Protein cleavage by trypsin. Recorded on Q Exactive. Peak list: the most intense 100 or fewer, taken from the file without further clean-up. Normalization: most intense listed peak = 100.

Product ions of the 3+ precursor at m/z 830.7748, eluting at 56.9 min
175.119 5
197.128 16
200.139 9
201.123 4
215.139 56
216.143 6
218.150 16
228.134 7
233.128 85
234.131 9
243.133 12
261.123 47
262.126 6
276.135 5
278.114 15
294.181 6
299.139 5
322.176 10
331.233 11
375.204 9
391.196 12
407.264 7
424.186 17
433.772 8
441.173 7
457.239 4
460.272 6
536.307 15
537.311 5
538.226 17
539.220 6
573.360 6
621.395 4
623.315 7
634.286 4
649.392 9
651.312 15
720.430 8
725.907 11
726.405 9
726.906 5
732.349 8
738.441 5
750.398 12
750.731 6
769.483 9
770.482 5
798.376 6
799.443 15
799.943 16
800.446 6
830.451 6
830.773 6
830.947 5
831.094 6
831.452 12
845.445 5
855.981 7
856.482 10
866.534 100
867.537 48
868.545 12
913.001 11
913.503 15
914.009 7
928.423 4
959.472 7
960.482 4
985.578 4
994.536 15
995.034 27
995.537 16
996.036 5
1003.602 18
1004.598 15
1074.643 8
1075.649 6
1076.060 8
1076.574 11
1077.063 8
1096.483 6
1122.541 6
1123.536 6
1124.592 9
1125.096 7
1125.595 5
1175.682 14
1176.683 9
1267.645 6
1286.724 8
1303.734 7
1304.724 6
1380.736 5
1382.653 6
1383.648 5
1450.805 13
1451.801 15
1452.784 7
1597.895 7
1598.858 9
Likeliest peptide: ELPYYNLFFQTAHPPVLELAK
Assignment confidence: 99%
Molecular formula: C121H176N26O31 | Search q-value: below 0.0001 | Neutral mass: 2489.303 Da | Order taken from the database: E1-L2, P15-V16, A20-K21
Ions assigned: int(PV) at 197.128; y2-H2O at 200.139; y2-NH3 at 201.123; a2 at 215.139; a2 isotope at 216.143; y2 at 218.150; int(NL) at 228.134; int(PY-CO) at 233.128; int(PY-CO) isotope at 234.131; b2 at 243.133; int(PY) at 261.123; int(PY) isotope at 262.126; int(FQ) at 276.135; int(YN) at 278.114; int(PPV) at 294.181; b3-H2O at 322.176; y3 at 331.233; int(NLF) at 375.204; int(YNL) at 391.196; int(PPVL) at 407.264; int(PYY) at 424.186; y8^2+ at 433.772; y4 at 460.272; int(PPVLE) at 536.307; int(PPVLE) isotope at 537.311; int(PYYN) at 538.226; y5 at 573.360; int(PPVLEL) at 649.392; int(PYYNL) at 651.312; y13^2+ at 725.907; y13^2+ isotope at 726.405; y13^2+ 2nd isotope at 726.906; y7 at 769.483; y7 isotope at 770.482; int(PYYNLF) at 798.376; y14^2+ at 799.443; y14^2+ isotope at 799.943; y14^2+ 2nd isotope at 800.446; precursor^3+ at 830.773; y15^2+ at 855.981; y15^2+ isotope at 856.482; y8 at 866.534; y8 isotope at 867.537; y8 2nd isotope at 868.545; y16^2+ at 913.001; y16^2+ isotope at 913.503; y16^2+ 2nd isotope at 914.009; b16^2+ at 959.472; y9-H2O at 985.578; y17^2+ at 994.536; y17^2+ isotope at 995.034; y17^2+ 2nd isotope at 995.537; y17^2+ 3rd isotope at 996.036; y9 at 1003.602; y9 isotope at 1004.598; y10 at 1074.643; y10 isotope at 1075.649; y18^2+ at 1076.060; y19^2+ at 1124.592; y19^2+ isotope at 1125.096; y19^2+ 2nd isotope at 1125.595; y11 at 1175.682; y11 isotope at 1176.683; y12-NH3 at 1286.724; y12 at 1303.734; y13 at 1450.805; y13 isotope at 1451.801; y14 at 1597.895